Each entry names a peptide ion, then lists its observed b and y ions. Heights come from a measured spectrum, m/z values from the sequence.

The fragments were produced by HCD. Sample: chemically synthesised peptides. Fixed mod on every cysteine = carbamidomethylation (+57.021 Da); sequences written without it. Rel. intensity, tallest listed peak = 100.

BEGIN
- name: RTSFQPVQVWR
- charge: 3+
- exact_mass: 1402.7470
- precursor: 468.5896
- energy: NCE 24
# ProductMz  Relative intensity [%]  Ion
175.119  4  y1
230.637  1  y3^2+
246.632  1  b4^2+
258.156  1  b2
294.666  2  y4^2+
310.661  24  b5^2+
345.188  12  b3
359.188  11  b6^2+
361.198  8  y2
392.727  34  y6^2+
408.722  2  b7^2+
460.267  20  y3
472.751  1  b8^2+
492.257  46  b4
522.285  1  b9^2+
588.325  99  y4
620.315  100  b5
687.394  11  y5
784.446  69  y6
816.436  5  b7
944.495  1  b8
END

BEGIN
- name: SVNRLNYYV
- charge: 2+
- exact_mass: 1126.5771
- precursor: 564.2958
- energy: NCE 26
# ProductMz  Relative intensity [%]  Ion
118.086  13  y1
187.108  5  b2
281.150  29  y2
342.693  4  b6^2+
424.225  15  b7^2+
444.213  2  y3
457.252  9  b4
570.336  6  b5
684.379  30  b6
827.441  1  y6
847.442  100  b7
941.484  14  y7
1010.505  30  b8
END

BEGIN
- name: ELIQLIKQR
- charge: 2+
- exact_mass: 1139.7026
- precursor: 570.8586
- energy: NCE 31
# ProductMz  Relative intensity [%]  Ion
175.119  18  y1
243.134  76  b2
303.178  19  y2
329.224  3  y5^2+
356.218  14  b3
393.253  28  y6^2+
431.272  53  y3
449.795  73  y7^2+
484.277  17  b4
506.337  21  y8^2+
544.357  74  y4
597.361  12  b5
657.441  89  y5
710.445  1  b6
785.499  100  y6
898.583  47  y7
966.598  3  b8
END

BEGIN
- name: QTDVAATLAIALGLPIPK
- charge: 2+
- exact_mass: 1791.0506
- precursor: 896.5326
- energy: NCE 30
# ProductMz  Relative intensity [%]  Ion
147.113  10  y1
244.166  100  y2
345.140  9  b3
444.209  10  b4
454.302  67  y4
515.246  9  b5
586.283  11  b6
624.408  27  y6
687.331  10  b7
737.492  13  y7
800.415  11  b8
808.529  42  y8
871.452  10  b9
921.613  33  y9
992.650  53  y10
1055.573  6  b11
1105.734  34  y11
1206.782  48  y12
1277.819  35  y13
1348.856  19  y14
END